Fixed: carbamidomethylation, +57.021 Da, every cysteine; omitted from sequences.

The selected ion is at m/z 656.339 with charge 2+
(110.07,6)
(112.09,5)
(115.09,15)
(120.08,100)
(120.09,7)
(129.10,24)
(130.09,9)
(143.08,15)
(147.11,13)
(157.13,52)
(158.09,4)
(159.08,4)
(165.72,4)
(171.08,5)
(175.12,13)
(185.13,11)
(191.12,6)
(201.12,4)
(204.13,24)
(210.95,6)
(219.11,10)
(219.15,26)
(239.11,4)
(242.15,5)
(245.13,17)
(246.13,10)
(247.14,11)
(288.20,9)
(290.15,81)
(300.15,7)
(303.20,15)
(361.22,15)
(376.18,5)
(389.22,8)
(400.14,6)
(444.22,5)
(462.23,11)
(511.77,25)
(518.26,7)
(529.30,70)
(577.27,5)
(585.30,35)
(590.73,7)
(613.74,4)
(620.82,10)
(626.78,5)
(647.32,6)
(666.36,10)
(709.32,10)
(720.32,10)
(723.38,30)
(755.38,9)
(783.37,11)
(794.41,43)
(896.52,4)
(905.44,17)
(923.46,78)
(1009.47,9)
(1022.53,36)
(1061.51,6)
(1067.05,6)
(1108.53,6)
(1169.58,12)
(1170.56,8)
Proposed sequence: AAFVEAGHPEVGK
Assignment confidence: 0.99
Modified residues: none
Bonds covered: 11 of 12
Measured neutral mass: 1310.663 Da
Order not shown by the fragments: P9-E10
Ion assignments:
120.08,imm. F
290.15,b3
923.46,y9
529.30,y5
794.41,y8
1022.53,y10
585.30,y11(2+)
723.38,y7
219.15,internal-FV-CO
511.77,y10(2+)
204.13,y2
129.10,y1-H2O
905.44,y9-H2O
303.20,y3
143.08,b2
115.09,a2
361.22,a4
147.11,y1
1169.58,y11
247.14,internal-FV
462.23,y9(2+)
783.37,b8
620.82,y12(2+)
219.11,internal-AF
666.36,y6
755.38,a8
130.09,y1-NH3
1009.47,b10
389.22,b4
300.15,internal-VEA
518.26,b5
110.07,imm. H
191.12,internal-AF-CO
1108.53,b11
376.18,internal-FVE

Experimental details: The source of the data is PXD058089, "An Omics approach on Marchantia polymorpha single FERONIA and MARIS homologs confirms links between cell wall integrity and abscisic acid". The sample originates from Marchantia polymorpha. Conditions of this sample: run type: fraction series; material: thallus with rhizoids; pooled conditions: Tak-1, Tak-2, Mpfer-1, Mpmri-1; extract: strong cation exchange fractionation; fraction: SCX fraction 7. The digestion used trypsin. Instrument = Q Exactive Plus; fragmentation = HCD.